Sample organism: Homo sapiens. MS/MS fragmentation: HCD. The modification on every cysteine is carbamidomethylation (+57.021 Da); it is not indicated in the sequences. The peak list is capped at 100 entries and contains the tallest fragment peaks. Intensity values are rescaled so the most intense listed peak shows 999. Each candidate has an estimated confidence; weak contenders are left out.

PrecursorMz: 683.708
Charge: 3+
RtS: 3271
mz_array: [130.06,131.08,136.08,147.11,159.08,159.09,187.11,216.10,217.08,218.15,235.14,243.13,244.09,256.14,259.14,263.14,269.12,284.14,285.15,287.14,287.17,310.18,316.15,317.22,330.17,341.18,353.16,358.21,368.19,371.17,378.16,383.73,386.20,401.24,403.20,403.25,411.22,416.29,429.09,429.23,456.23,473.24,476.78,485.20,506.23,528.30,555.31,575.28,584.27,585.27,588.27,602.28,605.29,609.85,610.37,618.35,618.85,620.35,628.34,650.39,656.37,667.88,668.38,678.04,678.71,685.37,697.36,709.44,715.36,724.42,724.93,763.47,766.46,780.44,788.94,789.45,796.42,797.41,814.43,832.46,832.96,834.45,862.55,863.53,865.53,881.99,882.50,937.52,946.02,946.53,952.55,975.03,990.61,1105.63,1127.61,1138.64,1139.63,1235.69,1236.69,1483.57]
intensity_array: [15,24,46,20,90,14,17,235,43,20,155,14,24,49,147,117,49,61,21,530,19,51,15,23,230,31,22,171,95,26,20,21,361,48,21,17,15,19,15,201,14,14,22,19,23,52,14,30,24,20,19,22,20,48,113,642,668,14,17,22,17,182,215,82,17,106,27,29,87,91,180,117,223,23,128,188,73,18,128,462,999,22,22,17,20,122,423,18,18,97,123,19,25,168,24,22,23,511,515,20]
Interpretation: TGGAVSELVPWSVGVGHVVAK [almost certain, 99%]
Elemental formula: C93H149N25O27; Calculated mass: 2048.1055 Da; Bonds covered: 18 of 20; From protein: Protocadherin alpha-4 (PCDHA4, Q9UN74); Position in protein: 573-593; Order not fixed by the main ion series: T1-G2, G16-H17
Ions assigned:
131.08	a2
147.11	y1
159.08	b2
159.09	W immonium
187.11	internal VS
216.10	b3
217.08	internal SE
218.15	y2
243.13	internal EL
256.14	internal PW-CO
259.14	a4
269.12	b4-H2O
284.14	internal PW
285.15	internal GGAV
287.14	b4
316.15	internal VSE
317.22	y3
330.17	internal SEL
353.16	internal PWS-H2O
358.21	a5
368.19	b5-H2O
371.17	internal PWS
383.73	y8++
386.20	b5
416.29	y4
429.23	internal VSEL
473.24	b6
476.78	y10++
584.27	b7-H2O
602.28	b7
610.37	y6
618.35	y12++
618.85	y12++ M+1
667.88	y13++
668.38	y13++ M+1
678.04	precursor-NH3+++
697.36	b8-H2O
709.44	y7
715.36	b8
724.42	y14++
766.46	y8
780.44	y15-NH3++
788.94	y15++
789.45	y15++ M+1
796.42	b9-H2O
814.43	b9
832.46	y16++
865.53	y9
881.99	y17++
937.52	y19-NH3++
946.02	y19++
952.55	y10
1138.64	y11
1139.63	y11 M+1
1235.69	y12
1236.69	y12 M+1